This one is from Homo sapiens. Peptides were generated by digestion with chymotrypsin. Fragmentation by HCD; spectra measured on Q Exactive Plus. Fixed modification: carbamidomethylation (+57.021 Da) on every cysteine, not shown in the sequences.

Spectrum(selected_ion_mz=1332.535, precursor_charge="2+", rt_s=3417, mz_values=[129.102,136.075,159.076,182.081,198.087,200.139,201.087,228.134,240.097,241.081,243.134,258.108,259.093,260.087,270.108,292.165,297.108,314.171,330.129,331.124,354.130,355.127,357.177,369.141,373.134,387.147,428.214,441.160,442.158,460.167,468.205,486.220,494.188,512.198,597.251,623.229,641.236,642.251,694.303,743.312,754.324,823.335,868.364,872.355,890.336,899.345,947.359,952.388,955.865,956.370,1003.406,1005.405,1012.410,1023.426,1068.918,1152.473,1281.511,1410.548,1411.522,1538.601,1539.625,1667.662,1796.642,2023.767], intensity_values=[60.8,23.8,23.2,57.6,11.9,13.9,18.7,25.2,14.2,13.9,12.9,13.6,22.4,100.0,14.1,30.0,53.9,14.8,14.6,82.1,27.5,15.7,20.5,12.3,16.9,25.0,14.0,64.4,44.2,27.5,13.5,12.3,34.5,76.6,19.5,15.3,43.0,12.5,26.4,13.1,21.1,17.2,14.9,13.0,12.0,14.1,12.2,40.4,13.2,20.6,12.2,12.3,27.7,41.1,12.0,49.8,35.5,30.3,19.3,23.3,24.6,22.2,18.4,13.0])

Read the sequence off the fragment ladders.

Precursor: m/z 1332.535; charge: 2+; neutral mass: 2663.055 Da.

Reading the y ions from the C-terminus, with water plus a proton (19.018) as the start:
y1 182.081: +163.063 = Y
y2 297.108: +115.027 = D
y3 354.130: +57.022 = G
y4 441.160: +87.030 = S
y5 512.198: +71.038 = A
y6 641.236: +129.038 = E
y7 754.324: +113.088 = L/I
y8 868.364: +114.040 = N
Spacing between the final y ion and MH+: 1795.70 = an open gap

With a proton (1.007) as the starting point, the b ladder from the N-terminus reads:
b2 292.165: +291.158 = maybe K + Y; order not shown
b? 694.303: +402.138 = an open gap
b? 823.335: +129.032 = E
b? 952.388: +129.053 = E
b? 1023.426: +71.038 = A
b? 1152.473: +129.047 = E
b? 1281.511: +129.038 = E
b? 1410.548: +129.037 = E
b? 1538.601: +128.053 = Q
b? 1667.662: +129.061 = E

Between the cleavages of b 1667.662 and y 868.364, by the precursor mass: 129.04 = E

Sequence with mass gaps: [291.158 Da][402.138 Da]EEAEEEQEENLEASGDY. Any L could be I.

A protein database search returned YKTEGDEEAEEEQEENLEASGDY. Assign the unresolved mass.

Gap 291.158 -> YK (291.158)
Gap 402.138 -> TEGD (402.139)
Calculated mass 2663.052 Da; observed 2663.055 Da.

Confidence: almost certain
Marked peaks: 260.087 int. SGD | 331.124 int. ASGD | 512.198 y5 | 441.160 y4 | 182.081 y1 | 297.108 y2 | 1152.473 b10 | 641.236 y6 | 1023.426 b9 | 952.388 b8 | 1281.511 b11 | 494.188 y5-H2O | 1410.548 b12 | 292.165 b2 | 1012.410 b17^2 | 354.130 y3 | 694.303 b6 | 228.134 int. NL | 136.075 imm(Y) | 1538.601 b13 | 159.076 int. AS | 259.093 int. EE | 1667.662 b14 | 754.324 y7 | 956.370 b16^2+i | 357.177 int. ENL | 201.087 int. EA | 823.335 b7 | 373.134 int. EEN | 355.127 int. EEN-H2O | 623.229 y6-H2O | 868.364 y8 | 314.171 int. LEA | 330.129 int. EEA | 240.097 int. EQ-H2O | 428.214 int. NLEA | 241.081 int. EE-H2O | 200.139 int. NL-CO | 258.108 int. EQ | 955.865 b16^2 | 243.134 int. LE | 486.220 int. EENL | 1005.405 b9-H2O | 1003.406 b17-H2O^2 | 947.359 b16-NH3^2 | 890.336 b15-NH3^2